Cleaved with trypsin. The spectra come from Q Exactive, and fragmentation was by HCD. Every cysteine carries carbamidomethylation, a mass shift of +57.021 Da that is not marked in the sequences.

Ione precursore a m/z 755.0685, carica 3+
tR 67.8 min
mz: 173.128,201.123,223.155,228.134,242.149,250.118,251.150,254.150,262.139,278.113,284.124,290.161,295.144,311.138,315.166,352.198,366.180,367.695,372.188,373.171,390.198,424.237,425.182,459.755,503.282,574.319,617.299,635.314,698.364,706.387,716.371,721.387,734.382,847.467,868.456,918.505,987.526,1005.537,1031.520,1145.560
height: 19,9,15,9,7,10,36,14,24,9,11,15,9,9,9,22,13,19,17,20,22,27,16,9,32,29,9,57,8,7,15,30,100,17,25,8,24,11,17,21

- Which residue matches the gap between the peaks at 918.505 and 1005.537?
  Gap: 87.032 | Match: serine (S) | Residue mass: 87.032

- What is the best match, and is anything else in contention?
  HLTPADVLASINYFFALQDK (confidence 99%)

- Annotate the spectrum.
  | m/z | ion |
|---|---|
| 173.128 | internal SI-28 |
| 201.123 | internal SI |
| 223.155 | a2 |
| 228.134 | internal IN |
| 242.149 | internal LQ |
| 250.118 | internal NY-28 |
| 251.150 | b2 |
| 262.139 | y2 |
| 278.113 | internal NY |
| 284.124 | internal PAD |
| 295.144 | internal FF |
| 311.138 | internal YF |
| 315.166 | internal SIN |
| 352.198 | b3 |
| 366.180 | internal FFA |
| 367.695 | b7^2+ |
| 372.188 | y3-18 |
| 373.171 | y3-17 |
| 390.198 | y3 |
| 424.237 | b8^2+ |
| 425.182 | internal NYF |
| 459.755 | b9^2+ |
| 503.282 | y4 |
| 574.319 | y5 |
| 617.299 | b6-18 |
| 635.314 | b6 |
| 698.364 | b13^2+ |
| 706.387 | a7 |
| 716.371 | b7-18 |
| 721.387 | y6 |
| 734.382 | b7 |
| 847.467 | b8 |
| 868.456 | y7 |
| 918.505 | b9 |
| 987.526 | b10-18 |
| 1005.537 | b10 |
| 1031.520 | y8 |
| 1145.560 | y9 |

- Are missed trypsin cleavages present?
  It has none.

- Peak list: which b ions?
  b2, b3, b6, b7, b8, b9, b10 and b13.